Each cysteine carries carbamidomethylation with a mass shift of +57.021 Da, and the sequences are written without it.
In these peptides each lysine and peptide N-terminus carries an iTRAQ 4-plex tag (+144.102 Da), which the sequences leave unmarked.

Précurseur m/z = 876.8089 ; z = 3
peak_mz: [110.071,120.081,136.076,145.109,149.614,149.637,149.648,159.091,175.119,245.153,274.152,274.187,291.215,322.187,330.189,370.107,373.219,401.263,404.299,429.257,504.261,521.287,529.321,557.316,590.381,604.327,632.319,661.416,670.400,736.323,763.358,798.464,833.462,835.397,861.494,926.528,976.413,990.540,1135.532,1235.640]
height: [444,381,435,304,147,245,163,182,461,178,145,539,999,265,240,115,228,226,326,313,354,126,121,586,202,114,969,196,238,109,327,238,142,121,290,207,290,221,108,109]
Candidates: {"ANVQLQQYLADLHEAEAWIK": "99%"}
Modifications: only the fixed ones | Precursor error: +3.7 ppm | Share of listed intensity explained: 53% | Bond coverage: 11 of 19 | Protein's organism: Mus musculus | Order not shown by the fragments: A1-N2, Q7-H13, A15-E16
Labelled peaks: 110.071 [immonium H] | 136.076 [immonium Y] | 145.109 [cleaved tag] | 159.091 [immonium W] | 274.187 [y1-NH3+] | 291.215 [y1+] | 330.189 [b2+] | 401.263 [a3+] | 404.299 [y2+] | 429.257 [b3+] | 529.321 [a4+] | 557.316 [b4+] | 590.381 [y3+] | 661.416 [y4+] | 670.400 [b5+] | 798.464 [b6+] | 861.494 [y6+] | 990.540 [y7+]

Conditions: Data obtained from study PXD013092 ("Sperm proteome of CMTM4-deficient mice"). The specimen is from Mus musculus. Sample conditions: material: sperm; itraq mix: Cmtm4 knockout and wild type. Proteolysis: trypsin. The instrument in this experiment was Q Exactive.